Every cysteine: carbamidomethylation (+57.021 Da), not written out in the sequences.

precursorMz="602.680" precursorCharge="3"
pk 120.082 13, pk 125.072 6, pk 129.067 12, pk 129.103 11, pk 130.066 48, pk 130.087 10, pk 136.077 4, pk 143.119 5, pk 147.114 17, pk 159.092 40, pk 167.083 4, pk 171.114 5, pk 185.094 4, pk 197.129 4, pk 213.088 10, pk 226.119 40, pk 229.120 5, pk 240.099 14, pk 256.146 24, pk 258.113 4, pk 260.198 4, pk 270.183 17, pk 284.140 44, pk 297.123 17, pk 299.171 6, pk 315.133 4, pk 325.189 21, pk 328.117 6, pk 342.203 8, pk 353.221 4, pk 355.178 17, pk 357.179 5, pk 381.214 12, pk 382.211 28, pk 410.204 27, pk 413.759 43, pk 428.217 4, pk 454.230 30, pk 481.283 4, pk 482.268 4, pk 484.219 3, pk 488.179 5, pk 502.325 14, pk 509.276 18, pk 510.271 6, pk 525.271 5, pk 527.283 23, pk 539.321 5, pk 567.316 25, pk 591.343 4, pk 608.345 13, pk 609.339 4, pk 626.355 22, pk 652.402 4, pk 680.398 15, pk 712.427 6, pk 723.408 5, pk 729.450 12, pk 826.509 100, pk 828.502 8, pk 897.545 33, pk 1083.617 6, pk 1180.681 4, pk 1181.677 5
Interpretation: EQGIVVPWAPQVELLK (prob. 99%)
Modifications: none | Molecular formula: C85H136N20O23 | Theoretical neutral mass: 1805.0087 Da | Cleavages seen: 12 of 15 | Precursor neutral mass: 1805.018 Da
Matched peaks:
  129.10 y1-H2O
  130.09 y1-NH3
  143.12 GI-CO internal
  147.11 y1
  159.09 Imm-W
  171.11 GI internal
  197.13 VP internal
  226.12 PQ internal
  229.12 VE internal
  240.10 b2-H2O
  256.15 PW-CO internal
  258.11 b2
  260.20 y2
  270.18 GIV internal
  284.14 PW internal
  297.12 b3-H2O
  299.17 QGI internal
  315.13 b3
  325.19 PQV internal
  342.20 VEL internal
  355.18 PWA internal
  357.18 QVE internal
  410.20 b4-H2O
  413.76 y7²⁺
  428.22 b4
  454.23 PQVE internal
  502.33 y4
  509.28 b5-H2O
  527.28 b5
  567.32 PQVEL internal
  608.35 b6-H2O
  626.36 b6
  680.40 PQVELL internal
  712.43 y6-NH3
  723.41 b7
  729.45 y6
  826.51 y7
  897.55 y8
  1083.62 y9
  1180.68 y10
  1181.68 y10 iso1

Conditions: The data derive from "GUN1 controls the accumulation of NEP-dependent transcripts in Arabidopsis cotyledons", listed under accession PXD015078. Origin (species): Arabidopsis thaliana. Recorded for this sample: strain: Col-0; genotype: wild type; material: seedlings (cotyledons); treatment: lincomycin; time: 6 days after sowing; extract: soluble protein fraction. Protein digestion was performed with trypsin. Instrument of acquisition: Q Exactive.